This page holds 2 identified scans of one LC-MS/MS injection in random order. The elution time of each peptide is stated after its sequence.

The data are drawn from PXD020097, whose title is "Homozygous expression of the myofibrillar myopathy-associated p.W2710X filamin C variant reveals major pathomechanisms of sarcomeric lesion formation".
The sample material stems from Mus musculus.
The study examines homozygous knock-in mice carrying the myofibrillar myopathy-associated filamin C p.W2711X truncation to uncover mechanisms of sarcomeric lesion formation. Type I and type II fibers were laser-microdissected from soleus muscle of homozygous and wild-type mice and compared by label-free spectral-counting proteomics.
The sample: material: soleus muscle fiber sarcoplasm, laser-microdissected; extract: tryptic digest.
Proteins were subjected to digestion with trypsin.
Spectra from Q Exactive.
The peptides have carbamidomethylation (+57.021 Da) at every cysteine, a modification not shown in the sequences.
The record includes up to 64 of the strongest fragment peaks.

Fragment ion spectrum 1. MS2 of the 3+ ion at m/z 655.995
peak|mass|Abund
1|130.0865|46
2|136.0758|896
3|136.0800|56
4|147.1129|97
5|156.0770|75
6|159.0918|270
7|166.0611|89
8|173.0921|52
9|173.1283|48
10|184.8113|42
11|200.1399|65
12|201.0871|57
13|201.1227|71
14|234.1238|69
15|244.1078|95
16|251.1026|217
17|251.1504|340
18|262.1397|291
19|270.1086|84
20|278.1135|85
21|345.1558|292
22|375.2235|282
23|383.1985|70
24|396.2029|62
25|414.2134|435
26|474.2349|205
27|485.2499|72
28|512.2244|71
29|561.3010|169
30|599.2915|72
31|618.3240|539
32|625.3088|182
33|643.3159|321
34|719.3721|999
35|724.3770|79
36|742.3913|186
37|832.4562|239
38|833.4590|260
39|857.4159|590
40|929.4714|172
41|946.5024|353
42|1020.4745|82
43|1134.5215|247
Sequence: IHYAGTVDYNITGWLDK 0.99
Fragment assignments:
y1: 147.1129
y2: 262.1397
y3: 375.2235
y4: 561.3010
y5: 618.3240
y6: 719.3721
y7: 832.4562
y8: 946.5024
b2: 251.1504
b3: 414.2134
b4: 485.2499
b6: 643.3159
b7: 742.3913
b8: 857.4159
b9: 1020.4745
b10: 1134.5215
y1-NH3: 130.0865
y8-NH3: 929.4714
b3-H2O: 396.2029
b4-H2O++: 234.1238
b6-H2O: 625.3088
b7-H2O: 724.3770
internal-TV-CO: 173.1283
internal-TV: 201.1227
internal-GW: 244.1078
internal-YN: 278.1135
internal-TGW: 345.1558
imm(Y): 136.0758
imm(W): 159.0918
Retention time: 72.0 min

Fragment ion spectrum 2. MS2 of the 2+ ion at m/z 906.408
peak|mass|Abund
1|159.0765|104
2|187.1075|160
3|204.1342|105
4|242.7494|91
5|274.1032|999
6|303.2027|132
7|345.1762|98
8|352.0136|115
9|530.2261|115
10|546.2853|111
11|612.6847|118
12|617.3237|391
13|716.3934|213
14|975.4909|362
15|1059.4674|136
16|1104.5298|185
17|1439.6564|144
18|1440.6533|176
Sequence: SADVGDYECVVANEVGK 0.99
Fragment assignments:
y2: 204.1342
y3: 303.2027
y5: 546.2853
y6: 617.3237
y7: 716.3934
y9: 975.4909
y10: 1104.5298
y13: 1439.6564
b2: 159.0765
b3: 274.1032
y2-NH3: 187.1075
y13 isotope: 1440.6533
Retention time: 62.2 min